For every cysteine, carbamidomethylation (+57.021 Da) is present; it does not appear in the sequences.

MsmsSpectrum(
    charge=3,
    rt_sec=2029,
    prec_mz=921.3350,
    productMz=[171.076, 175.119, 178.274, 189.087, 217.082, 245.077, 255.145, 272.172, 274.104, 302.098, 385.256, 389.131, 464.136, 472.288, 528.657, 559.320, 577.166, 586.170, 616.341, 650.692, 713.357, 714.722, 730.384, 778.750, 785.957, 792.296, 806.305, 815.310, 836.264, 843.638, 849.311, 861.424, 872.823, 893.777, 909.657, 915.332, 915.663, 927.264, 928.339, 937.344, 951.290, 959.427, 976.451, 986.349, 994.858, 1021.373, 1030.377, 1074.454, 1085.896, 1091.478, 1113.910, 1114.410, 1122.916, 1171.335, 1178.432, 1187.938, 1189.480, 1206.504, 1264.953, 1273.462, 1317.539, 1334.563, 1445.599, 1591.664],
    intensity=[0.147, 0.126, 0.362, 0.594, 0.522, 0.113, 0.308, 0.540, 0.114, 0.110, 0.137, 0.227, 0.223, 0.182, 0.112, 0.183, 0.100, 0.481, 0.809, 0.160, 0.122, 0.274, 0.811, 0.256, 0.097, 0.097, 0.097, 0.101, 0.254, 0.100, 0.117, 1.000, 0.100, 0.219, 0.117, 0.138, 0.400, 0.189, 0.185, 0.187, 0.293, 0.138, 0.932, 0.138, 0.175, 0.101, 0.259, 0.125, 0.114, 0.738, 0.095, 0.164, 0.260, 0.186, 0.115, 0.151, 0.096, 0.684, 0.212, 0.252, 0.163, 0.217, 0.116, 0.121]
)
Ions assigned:
175.119	y1
272.172	y2
385.256	y3
472.288	y4
559.320	y5
616.341	y6
730.384	y7
861.424	y8
976.451	y9
1091.478	y10
1206.504	y11
1334.563	y12
1591.664	y14
994.858	y17^2
1030.377	y18^2
1122.916	y20^2
1273.462	y23^2
849.311	y23^3
217.082	b2
274.104	b3
389.131	b4
927.264	b9
1171.335	b11
255.145	y2-NH3
713.357	y7-NH3
959.427	y9-NH3
1074.454	y10-NH3
1189.480	y11-NH3
1317.539	y12-NH3
1445.599	y13-NH3
986.349	y17-NH3^2
1021.373	y18-H2O^2
1085.896	y19-NH3^2
1113.910	y20-H2O^2
1114.410	y20-NH3^2
1178.432	y21-H2O^2
1264.953	y23-NH3^2
189.087	a2
915.332	precursor-H2O^3
915.663	precursor-NH3^3
245.077	internal-DE
302.098	internal-EGD
Suggested sequence: SEGDEGQADEDEQQDDDMNGSSLPR with a calcium ion in place of two protons (+37.947 Da); the site is not settled
Match probability: 0.90
Other possibilities: nothing close
Measured neutral mass: 2760.983 Da

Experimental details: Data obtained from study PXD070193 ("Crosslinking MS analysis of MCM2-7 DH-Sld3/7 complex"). Sample species: Saccharomyces cerevisiae. Recorded for this sample: run type: fraction series; material: purified MCM2-7 double hexamer-Sld3/Sld7 protein complex; treatment: BS3 crosslinking; dose: 5 mM BS3; extract: tryptic peptides, size exclusion enriched crosslinked peptides; fraction: SEC fraction 9. The protein sample was treated with trypsin for digestion. The measurements were made on Orbitrap Fusion Lumos.